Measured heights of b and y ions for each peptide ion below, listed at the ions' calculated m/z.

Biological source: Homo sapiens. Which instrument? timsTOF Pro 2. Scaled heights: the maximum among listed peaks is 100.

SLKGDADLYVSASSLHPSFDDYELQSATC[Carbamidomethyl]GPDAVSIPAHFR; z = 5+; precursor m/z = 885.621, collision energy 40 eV
322.187 [18] y2+
459.246 [30] y3+
482.243 [2] b9++
501.267 [11] b5+
530.283 [10] y4+
531.777 [41] b10++
572.304 [21] b6+
627.336 [100] y5+
633.833 [51] y12++
687.331 [28] b7+
713.848 [27] y13++
740.420 [15] y6+
764.372 [28] y14++
799.891 [22] y15++
800.415 [35] b8+
827.452 [22] y7+
843.407 [12] y16++
907.436 [17] y17++
926.521 [19] y8+
963.478 [7] b9+
963.978 [21] y18++
988.492 [8] b19++
997.558 [2] y9+
1062.547 [19] b10+
1103.519 [18] b21++
1112.585 [16] y10+
1185.050 [18] b22++
1209.637 [15] y11+
1249.572 [24] b23++
1266.659 [7] y12+
1306.114 [14] b24++
1307.648 [13] b13+
1370.143 [9] b25++
1499.701 [15] b28++

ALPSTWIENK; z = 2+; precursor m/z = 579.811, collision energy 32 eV
261.156 [42] y2+
390.198 [31] y3+
503.282 [23] y4+
689.362 [76] y5+
790.409 [56] y6+
877.441 [100] y7+
974.494 [39] y8+

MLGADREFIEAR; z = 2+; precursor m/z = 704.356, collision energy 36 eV
246.156 [30] y2+
302.153 [64] b3+
488.283 [100] y4+
635.351 [93] y5+
764.394 [23] y6+
773.361 [46] b7+
920.429 [41] b8+
1033.514 [41] b9+
1162.556 [67] b10+
1163.580 [59] y10+
1233.593 [28] b11+

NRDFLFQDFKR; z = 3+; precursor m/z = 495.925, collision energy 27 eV
271.151 [11] b2+
303.214 [17] y2+
323.669 [5] b5++
347.188 [16] y5++
386.178 [45] b3+
420.722 [13] y6++
450.282 [54] y3+
477.264 [3] y7++
533.247 [93] b4+
565.309 [73] y4+
646.331 [100] b5+
686.362 [12] y10++
693.368 [77] y5+
793.399 [24] b6+
840.436 [35] y6+
921.458 [5] b7+
953.520 [4] y7+
1036.485 [2] b8+

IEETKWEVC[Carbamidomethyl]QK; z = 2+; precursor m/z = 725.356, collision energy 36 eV
534.270 [45] y4+
663.313 [49] y5+
849.392 [49] y6+
916.441 [66] b7+
977.487 [44] y7+
1015.509 [78] b8+
1078.535 [100] y8+

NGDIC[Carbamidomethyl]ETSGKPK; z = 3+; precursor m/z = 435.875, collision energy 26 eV
287.099 [37] b3+
373.706 [36] y7++
400.183 [10] b4+
429.282 [33] y4+
453.721 [34] y8++
510.263 [38] y9++
516.314 [100] y5+
617.362 [65] y6+
746.404 [46] y7+
906.435 [36] y8+
1019.519 [25] y9+

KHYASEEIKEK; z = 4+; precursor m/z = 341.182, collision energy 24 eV
276.155 [100] y2+
404.250 [38] y3+
429.224 [76] b3+
500.262 [49] b4+
517.334 [64] y4+
646.377 [100] y5+
775.420 [66] y6+

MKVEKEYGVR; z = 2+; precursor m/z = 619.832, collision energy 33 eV
331.209 [88] y3+
359.211 [34] b3+
488.254 [17] b4+
494.272 [32] y4+
616.349 [32] b5+
623.315 [79] y5+
751.410 [81] y6+
880.452 [100] y7+
979.521 [69] y8+

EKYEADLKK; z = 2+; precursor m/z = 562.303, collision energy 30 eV
258.145 [49] b2+
275.208 [59] y2+
388.292 [100] y3+
421.208 [66] b3+
503.319 [51] y4+
574.356 [82] y5+
621.288 [59] b5+
703.398 [69] y6+
736.315 [45] b6+
849.399 [70] b7+
866.462 [50] y7+
994.557 [27] y8+